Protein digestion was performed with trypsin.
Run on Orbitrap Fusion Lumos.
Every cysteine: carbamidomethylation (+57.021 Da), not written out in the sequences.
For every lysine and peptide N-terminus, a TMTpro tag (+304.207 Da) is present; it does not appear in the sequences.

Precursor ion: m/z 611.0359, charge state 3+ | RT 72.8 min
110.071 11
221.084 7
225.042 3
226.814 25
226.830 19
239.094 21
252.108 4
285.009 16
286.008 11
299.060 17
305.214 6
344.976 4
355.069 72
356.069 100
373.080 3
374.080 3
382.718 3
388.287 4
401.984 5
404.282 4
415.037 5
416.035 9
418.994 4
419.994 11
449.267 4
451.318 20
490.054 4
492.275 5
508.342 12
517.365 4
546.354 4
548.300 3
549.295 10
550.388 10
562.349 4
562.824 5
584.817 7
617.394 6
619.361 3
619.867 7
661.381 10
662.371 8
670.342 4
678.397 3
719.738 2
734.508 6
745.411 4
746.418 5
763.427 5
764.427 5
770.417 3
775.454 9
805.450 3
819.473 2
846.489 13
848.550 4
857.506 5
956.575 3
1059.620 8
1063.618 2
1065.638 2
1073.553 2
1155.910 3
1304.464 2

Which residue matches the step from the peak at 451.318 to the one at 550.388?
The spacing of 99.070 matches valine (V), whose residue mass is 99.068.

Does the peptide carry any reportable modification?
No reportable modification.

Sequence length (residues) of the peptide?
A total of 11 residues.

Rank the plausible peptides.
LDELAHNALVK (prob. 99%)

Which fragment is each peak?
110.071 (Imm-H) | 305.214 (cleaved tag) | 451.318 (y1) | 492.275 (b6++) | 549.295 (b7++) | 550.388 (y2) | 584.817 (b8++) | 662.371 (b3) | 734.508 (y4) | 775.454 (b4) | 846.489 (b5) | 848.550 (y5)

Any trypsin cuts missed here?
Zero.

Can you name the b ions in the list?
b3, b4, b5, b6, b7 and b8.

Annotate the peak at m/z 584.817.
The ion observed at m/z 584.817 is b8++. It represents the first 8 residues (LDELAHNA), charge 2+.

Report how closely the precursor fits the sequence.
The error is -0.1 ppm relative to the theoretical m/z of 611.0360.